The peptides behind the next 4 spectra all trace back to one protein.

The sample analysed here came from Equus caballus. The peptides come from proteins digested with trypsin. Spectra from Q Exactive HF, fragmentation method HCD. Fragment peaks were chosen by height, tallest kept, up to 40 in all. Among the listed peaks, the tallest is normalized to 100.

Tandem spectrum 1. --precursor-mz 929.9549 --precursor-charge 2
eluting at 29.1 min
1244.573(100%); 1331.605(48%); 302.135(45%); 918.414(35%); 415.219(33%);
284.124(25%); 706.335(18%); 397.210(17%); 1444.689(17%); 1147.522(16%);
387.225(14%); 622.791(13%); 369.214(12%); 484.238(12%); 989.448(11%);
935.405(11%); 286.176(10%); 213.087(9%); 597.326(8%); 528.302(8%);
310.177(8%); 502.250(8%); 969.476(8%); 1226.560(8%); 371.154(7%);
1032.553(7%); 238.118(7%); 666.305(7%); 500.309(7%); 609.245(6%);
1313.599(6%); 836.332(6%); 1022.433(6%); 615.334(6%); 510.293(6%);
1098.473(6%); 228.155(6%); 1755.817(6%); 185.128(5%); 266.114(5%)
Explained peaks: y_2+ +YK = 310.177, y_5+ +C[Carbamidomethyl]HV = 706.335, y_7+ +PD = 918.414, y_8+ +A = 989.448, y_10+ +GT = 1147.522, y_11+ +P = 1244.573, y_11++ = 622.791, y_12+ +S = 1331.605, y_12++ = 666.305, y_13+ +L = 1444.689, b_3+ +ETA = 302.135, b_4+ +L = 415.219, b_5+ +L = 528.302, b_6+ +S = 615.334, b_13+ = 1313.599, y_11-H2O+ = 1226.560, b_2-H2O+ = 213.087, b_3-H2O+ = 284.124, b_4-H2O+ = 397.210, b_5-H2O+ = 510.293, b_6-H2O+ = 597.326, a_4+ = 387.225, a_5+ = 500.309, internal AL = 185.128, internal TAL = 286.176, internal PDC[Carbamidomethyl]HV = 609.245
Likeliest peptide: ETALLSPGTAPDC[Carbamidomethyl]HVYK
Certainty: confident, 99%

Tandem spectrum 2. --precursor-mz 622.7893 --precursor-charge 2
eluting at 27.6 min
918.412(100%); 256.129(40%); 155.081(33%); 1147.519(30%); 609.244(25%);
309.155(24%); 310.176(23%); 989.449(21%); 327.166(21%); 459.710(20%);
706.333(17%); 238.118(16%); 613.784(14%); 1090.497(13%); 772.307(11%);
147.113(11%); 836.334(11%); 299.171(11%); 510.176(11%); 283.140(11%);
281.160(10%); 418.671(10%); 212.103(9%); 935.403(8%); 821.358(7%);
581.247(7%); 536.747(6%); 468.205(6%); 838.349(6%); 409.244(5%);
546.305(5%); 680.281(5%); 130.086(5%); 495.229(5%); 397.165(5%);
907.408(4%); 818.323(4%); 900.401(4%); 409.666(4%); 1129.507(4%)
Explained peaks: y_1+ +K = 147.113, y_2+ +Y = 310.176, y_3+ +V = 409.244, y_4+ +H = 546.305, y_5+ +C[Carbamidomethyl] = 706.333, y_6+ +D = 821.358, y_7+ +P = 918.412, y_7++ = 459.710, y_8+ +A = 989.449, y_8++ = 495.229, y_9+ +T = 1090.497, y_10+ +G = 1147.519, b_2+ +PG = 155.081, b_3+ +T = 256.129, b_4+ +A = 327.166, b_8+ = 836.334, b_8++ = 418.671, b_9+ +V = 935.403, b_9++ = 468.205, y_1-NH3+ = 130.086, y_7-H2O+ = 900.401, y_9-H2O++ = 536.747, y_10-H2O+ = 1129.507, b_3-H2O+ = 238.118, b_4-H2O+ = 309.155, b_8-H2O+ = 818.323, b_8-H2O++ = 409.666, a_4+ = 299.171, a_9+ = 907.408, precursor-H2O++ = 613.784, internal C[Carbamidomethyl]HV = 397.165, internal PDC[Carbamidomethyl]H = 510.176, internal PDC[Carbamidomethyl]HV = 609.244, internal PDC[Carbamidomethyl]HVY = 772.307
Likeliest peptide: PGTAPDC[Carbamidomethyl]HVYK
Certainty: confident, 99%

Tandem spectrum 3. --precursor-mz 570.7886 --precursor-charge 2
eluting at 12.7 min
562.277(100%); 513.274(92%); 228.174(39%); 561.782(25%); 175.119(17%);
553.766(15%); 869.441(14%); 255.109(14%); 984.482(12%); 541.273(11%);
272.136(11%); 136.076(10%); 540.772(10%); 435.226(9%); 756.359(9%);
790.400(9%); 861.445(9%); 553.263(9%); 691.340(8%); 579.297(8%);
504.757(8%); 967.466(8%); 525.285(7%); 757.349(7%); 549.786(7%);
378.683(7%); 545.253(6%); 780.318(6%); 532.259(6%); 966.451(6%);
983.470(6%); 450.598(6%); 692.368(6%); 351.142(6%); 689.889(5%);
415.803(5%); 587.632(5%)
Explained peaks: y_1+ +R = 175.119, y_4+ +LC[Carbamidomethyl]N = 562.277, y_5+ +H[Carbamidomethyl] = 756.359, y_5++ = 378.683, y_6+ +L = 869.441, y_6++ = 435.226, y_7++ +R = 513.274, b_2+ +DR = 272.136, b_4+ +LH[Carbamidomethyl] = 579.297, b_7+ +LC[Carbamidomethyl]N = 966.451, y_4-NH3+ = 545.253, y_7-NH3++ = 504.757, b_2-NH3+ = 255.109, precursor-H2O++ = 561.782
Likeliest peptide: DRLH[Carbamidomethyl]LC[Carbamidomethyl]NR
Certainty: fairly confident, 90%

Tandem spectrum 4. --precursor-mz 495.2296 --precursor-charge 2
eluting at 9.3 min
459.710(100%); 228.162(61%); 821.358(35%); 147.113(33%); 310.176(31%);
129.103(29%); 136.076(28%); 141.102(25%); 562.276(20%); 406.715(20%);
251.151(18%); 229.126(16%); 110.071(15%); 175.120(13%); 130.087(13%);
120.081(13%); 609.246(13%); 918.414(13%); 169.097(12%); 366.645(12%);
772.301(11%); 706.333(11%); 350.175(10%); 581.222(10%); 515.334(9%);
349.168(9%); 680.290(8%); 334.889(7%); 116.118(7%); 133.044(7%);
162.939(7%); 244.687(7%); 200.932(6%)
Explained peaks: y_1+ +K = 147.113, y_2+ +Y = 310.176, y_5+ +C[Carbamidomethyl]HV = 706.333, y_6+ +D = 821.358, y_7+ +P = 918.414, y_7++ = 459.710, b_2+ +AP = 169.097, b_5+ +DC[Carbamidomethyl]H = 581.222, b_6+ +V = 680.290, y_1-H2O+ = 129.103, y_1-NH3+ = 130.087, a_2+ = 141.102, internal PDC[Carbamidomethyl]HV = 609.246, imm(H) = 110.071, imm(C(cam)) = 133.044, imm(Y) = 136.076
Likeliest peptide: APDC[Carbamidomethyl]HVYK
Certainty: confident, 99%

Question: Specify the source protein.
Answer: Kazal-like domain-containing protein (LOC102149479, A0A9L0S0X5).

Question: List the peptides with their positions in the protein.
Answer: ETALLSPGTAPDCHVYK (23-39), PGTAPDCHVYK (29-39), APDCHVYK (32-39), DRLHLCNR (40-47).

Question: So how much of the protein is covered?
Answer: The coverage comes to 25 of 85 residues, or 29%.